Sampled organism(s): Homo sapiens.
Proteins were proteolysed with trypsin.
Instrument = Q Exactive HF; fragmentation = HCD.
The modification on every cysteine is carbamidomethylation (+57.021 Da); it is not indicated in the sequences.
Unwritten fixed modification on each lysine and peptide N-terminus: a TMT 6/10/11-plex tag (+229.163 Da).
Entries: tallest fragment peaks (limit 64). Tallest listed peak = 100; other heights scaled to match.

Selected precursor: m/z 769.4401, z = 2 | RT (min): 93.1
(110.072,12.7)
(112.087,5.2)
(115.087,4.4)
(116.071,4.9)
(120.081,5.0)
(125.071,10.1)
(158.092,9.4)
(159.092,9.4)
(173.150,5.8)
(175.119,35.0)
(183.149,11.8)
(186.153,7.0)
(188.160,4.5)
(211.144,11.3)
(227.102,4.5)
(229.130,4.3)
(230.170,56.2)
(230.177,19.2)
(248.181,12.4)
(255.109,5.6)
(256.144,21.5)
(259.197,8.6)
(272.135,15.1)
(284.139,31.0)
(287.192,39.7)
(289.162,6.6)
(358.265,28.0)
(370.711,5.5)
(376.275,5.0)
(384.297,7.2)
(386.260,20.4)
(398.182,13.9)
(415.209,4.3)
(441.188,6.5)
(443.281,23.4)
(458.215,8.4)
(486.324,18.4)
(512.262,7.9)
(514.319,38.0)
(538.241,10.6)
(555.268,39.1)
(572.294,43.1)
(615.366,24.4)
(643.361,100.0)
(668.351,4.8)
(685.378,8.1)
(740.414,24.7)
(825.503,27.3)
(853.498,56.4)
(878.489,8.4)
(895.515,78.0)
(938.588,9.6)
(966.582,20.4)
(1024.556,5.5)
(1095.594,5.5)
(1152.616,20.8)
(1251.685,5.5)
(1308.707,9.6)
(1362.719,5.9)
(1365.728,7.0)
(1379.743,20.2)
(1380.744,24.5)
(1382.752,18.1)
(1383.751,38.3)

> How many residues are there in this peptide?
A total of 12 residues.

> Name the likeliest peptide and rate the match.
GVGAEPLLPWNR, 0.99

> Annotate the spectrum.
643.36 -> b5; 895.52 -> y7; 853.50 -> b7; 230.17 -> whole tag; 572.29 -> y4; 287.19 -> b1; 555.27 -> y4-NH3; 514.32 -> b4; 175.12 -> y1; 284.14 -> internal PW; 358.27 -> a2; 825.50 -> a7; 740.41 -> b6; 615.37 -> a5; 443.28 -> b3; 256.14 -> internal PW-CO; 1152.62 -> y10; 966.58 -> b8; 386.26 -> b2; 486.32 -> a4; 272.14 -> y2-NH3; 398.18 -> internal PWN; 183.15 -> internal PL-CO; 211.14 -> internal PL; 938.59 -> a8; 159.09 -> imm(W); 158.09 -> y1-NH3; 259.20 -> a1; 458.22 -> y3-NH3; 878.49 -> y7-NH3; 685.38 -> y5; 289.16 -> y2; 1251.69 -> y11; 1095.59 -> y9; 1024.56 -> y8; 112.09 -> imm(R-NH3); 668.35 -> y5-NH3; 227.10 -> internal EP

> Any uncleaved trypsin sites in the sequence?
No.

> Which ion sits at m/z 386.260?
m/z 386.260, ion b2, the first 2 residues (GV), charge 1+.